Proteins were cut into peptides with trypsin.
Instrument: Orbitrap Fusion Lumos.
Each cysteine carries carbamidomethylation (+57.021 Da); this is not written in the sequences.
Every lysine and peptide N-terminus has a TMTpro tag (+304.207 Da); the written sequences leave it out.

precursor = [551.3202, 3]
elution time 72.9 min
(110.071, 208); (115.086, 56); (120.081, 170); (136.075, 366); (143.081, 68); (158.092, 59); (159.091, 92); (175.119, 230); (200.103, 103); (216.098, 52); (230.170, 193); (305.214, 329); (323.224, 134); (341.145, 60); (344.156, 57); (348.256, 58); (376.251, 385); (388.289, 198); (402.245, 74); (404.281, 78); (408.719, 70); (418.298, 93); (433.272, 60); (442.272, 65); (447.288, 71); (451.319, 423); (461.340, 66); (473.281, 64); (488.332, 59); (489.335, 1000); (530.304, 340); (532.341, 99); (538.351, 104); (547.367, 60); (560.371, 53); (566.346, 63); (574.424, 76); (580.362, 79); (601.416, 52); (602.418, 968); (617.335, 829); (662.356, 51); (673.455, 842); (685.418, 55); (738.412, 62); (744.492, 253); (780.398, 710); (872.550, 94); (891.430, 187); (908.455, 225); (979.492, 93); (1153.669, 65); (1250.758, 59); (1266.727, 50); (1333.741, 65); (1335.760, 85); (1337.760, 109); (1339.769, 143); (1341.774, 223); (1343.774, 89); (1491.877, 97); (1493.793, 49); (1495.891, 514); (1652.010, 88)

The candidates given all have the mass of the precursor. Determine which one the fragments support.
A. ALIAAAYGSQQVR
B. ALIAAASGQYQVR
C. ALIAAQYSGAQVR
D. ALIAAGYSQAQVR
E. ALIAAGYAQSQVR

Pick C, ALIAAQYSGAQVR. Matched b and y ion counts: 11 for A, 9 for B, 14 for C, 10 for D and 10 for E.

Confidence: near certain, 99%
Assigned peaks:
489.335 → b2+
602.418 → b3+
673.455 → b4+
617.335 → y6+
780.398 → y7+
376.251 → b1+
136.075 → immonium Y
530.304 → y5+
305.214 → cleaved tag
744.492 → b5+
175.119 → y1+
908.455 → y8+
891.430 → y8-NH3+
200.103 → internal AQ
872.550 → b6+
979.492 → y9+
574.424 → a3+
402.245 → y3+
143.081 → internal AA
461.340 → a2+
473.281 → y4+
158.092 → y1-NH3+
348.256 → a1+
344.156 → internal SGAQ
115.086 → internal AA-CO
216.098 → internal SGA